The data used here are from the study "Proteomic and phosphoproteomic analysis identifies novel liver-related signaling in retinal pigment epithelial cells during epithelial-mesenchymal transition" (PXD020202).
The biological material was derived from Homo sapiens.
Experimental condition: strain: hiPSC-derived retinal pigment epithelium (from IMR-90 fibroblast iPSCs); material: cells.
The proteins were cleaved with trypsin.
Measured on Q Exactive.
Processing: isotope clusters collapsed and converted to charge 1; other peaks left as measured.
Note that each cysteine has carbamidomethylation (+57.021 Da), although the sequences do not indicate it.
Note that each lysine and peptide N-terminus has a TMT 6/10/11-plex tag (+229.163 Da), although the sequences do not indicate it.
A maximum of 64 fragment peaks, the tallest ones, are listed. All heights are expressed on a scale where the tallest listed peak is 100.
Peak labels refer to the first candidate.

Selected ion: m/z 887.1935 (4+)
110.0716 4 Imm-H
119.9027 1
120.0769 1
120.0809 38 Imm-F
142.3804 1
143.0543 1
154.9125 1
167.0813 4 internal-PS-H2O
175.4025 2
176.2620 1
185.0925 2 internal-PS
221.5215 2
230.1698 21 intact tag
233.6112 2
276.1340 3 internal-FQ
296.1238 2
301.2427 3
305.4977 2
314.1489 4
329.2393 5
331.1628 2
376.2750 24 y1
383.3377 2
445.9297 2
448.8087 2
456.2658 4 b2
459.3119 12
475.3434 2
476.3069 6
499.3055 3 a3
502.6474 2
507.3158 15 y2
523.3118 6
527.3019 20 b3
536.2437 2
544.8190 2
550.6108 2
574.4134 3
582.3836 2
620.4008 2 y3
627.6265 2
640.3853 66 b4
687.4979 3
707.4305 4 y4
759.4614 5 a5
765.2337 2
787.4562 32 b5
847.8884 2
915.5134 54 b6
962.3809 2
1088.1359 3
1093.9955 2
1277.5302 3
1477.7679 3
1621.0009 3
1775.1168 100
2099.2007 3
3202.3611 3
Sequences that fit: {"PEALFQPSFLGM[+15.9949]ESCGIHETTFNSIMK": "85%"}
Calculated mass: 3544.7446 Da; Bond coverage: 9 of 26; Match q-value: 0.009; Neutral mass: 3544.745 Da; Termini: one end was not made by the enzyme; Order not shown by the fragments: P1-E2, P7-N23